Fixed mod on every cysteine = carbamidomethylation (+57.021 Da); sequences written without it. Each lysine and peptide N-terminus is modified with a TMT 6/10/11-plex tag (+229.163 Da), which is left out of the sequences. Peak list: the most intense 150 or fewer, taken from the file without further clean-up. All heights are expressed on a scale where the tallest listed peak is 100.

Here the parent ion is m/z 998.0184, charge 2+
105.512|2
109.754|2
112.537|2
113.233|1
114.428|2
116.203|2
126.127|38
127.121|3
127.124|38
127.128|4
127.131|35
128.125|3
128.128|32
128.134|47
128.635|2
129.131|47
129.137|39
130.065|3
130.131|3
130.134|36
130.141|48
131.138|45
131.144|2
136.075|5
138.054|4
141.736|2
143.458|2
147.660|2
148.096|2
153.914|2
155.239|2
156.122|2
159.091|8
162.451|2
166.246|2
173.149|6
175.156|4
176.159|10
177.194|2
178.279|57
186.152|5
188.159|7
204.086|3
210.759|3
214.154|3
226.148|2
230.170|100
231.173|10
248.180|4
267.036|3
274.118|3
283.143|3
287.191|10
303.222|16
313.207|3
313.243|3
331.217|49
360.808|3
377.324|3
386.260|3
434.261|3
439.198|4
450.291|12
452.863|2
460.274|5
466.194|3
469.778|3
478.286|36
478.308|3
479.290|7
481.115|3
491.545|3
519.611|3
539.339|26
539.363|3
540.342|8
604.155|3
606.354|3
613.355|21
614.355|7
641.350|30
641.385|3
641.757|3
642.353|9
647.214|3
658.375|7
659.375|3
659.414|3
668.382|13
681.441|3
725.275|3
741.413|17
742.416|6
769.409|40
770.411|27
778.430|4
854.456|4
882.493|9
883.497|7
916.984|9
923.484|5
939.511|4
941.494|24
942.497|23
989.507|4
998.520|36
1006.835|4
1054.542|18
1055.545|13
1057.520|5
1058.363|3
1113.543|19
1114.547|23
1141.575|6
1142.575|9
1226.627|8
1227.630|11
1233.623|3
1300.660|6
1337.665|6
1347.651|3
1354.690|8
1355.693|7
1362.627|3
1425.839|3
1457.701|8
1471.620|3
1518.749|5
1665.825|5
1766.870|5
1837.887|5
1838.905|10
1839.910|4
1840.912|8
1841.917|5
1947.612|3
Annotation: [(126.127, "tag reporter"), (127.121, "tag reporter"), (127.124, "tag reporter"), (127.128, "tag reporter"), (127.131, "tag reporter"), (128.125, "tag reporter"), (128.128, "tag reporter"), (128.134, "tag reporter"), (129.131, "tag reporter"), (129.137, "tag reporter"), (130.131, "tag reporter"), (130.134, "tag reporter"), (130.141, "tag reporter"), (131.138, "tag reporter"), (131.144, "tag reporter"), (136.075, "imm. Y"), (159.091, "imm. W"), (230.170, "cleaved tag"), (231.173, "cleaved tag M+1"), (274.118, "int SW"), (303.222, "a1"), (331.217, "b1"), (439.198, "int FYQ"), (450.291, "a2"), (460.274, "b2-H2O"), (478.286, "b2"), (479.290, "b2 M+1"), (539.339, "y2"), (540.342, "y2 M+1"), (613.355, "a3"), (614.355, "a3 M+1"), (641.350, "b3"), (642.353, "b3 M+1"), (668.382, "y3"), (741.413, "a4"), (742.416, "a4 M+1"), (769.409, "b4"), (770.411, "b4 M+1"), (854.456, "y4"), (882.493, "b5"), (883.497, "b5 M+1"), (923.484, "y5-H2O"), (939.511, "b6"), (941.494, "y5"), (942.497, "y5 M+1"), (989.507, "precursor-NH3++"), (1054.542, "b7"), (1055.545, "b7 M+1"), (1113.543, "y7"), (1114.547, "y7 M+1"), (1141.575, "b8"), (1226.627, "y8"), (1227.630, "y8 M+1"), (1337.665, "y9-NH3"), (1354.690, "y9"), (1355.693, "y9 M+1")]
First choice: TFYQIGDSWEKY
How sure: confident, 99%
Molecular formula: C89[13C]8H137N17[15N]2O26
Intensity explained: 74%
Precursor neutral mass: 1994.022 Da
Termini: one end was not made by the enzyme
Residues whose order the peaks leave open: K11-Y12

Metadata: The study's record names Canis lupus familiaris and Angiostrongylus vasorum. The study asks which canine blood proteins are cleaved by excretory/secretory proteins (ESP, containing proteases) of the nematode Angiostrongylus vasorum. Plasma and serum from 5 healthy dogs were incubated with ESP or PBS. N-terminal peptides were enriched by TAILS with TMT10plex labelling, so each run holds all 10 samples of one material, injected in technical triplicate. Protein cleavage by trypsin. Acquisition: HCD on Orbitrap Fusion Lumos.